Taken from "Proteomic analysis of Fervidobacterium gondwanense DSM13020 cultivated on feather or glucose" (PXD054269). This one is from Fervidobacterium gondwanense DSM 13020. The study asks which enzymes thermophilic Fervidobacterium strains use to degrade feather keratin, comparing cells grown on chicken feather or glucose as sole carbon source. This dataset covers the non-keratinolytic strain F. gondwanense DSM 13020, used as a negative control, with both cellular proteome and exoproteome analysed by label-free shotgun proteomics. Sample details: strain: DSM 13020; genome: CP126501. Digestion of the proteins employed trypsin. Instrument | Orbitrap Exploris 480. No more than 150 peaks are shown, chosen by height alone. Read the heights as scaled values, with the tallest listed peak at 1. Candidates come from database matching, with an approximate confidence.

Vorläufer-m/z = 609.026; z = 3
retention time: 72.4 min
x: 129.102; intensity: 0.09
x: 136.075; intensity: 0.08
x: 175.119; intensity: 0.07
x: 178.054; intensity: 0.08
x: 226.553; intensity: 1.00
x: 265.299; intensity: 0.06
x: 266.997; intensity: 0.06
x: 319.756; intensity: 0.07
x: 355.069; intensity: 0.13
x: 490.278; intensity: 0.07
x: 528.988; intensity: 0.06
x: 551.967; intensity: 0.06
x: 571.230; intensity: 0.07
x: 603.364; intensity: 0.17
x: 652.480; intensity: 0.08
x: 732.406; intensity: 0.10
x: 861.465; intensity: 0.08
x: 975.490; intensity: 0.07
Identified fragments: 175.119 = y1; 490.278 = y4; 603.364 = y5; 732.406 = y6; 975.490 = y8; 652.480 = b6
Top hit: VKVLLVPTNEELMIAR (fairly high, 90%)
Modifications: none
Formula: C82H145N21O23S
Monoisotopic mass: 1824.0543 Da
Intensity explained: 23%
Protein: Acetate kinase (ackA, A0A1M7TBT8)
Residues: 376-391
Protein's organism: Fervidobacterium gondwanense
Precursor neutral mass: 1824.056 Da
Residues the ladder does not order: V1-V6, P7-T8, N9-E10, M13-A15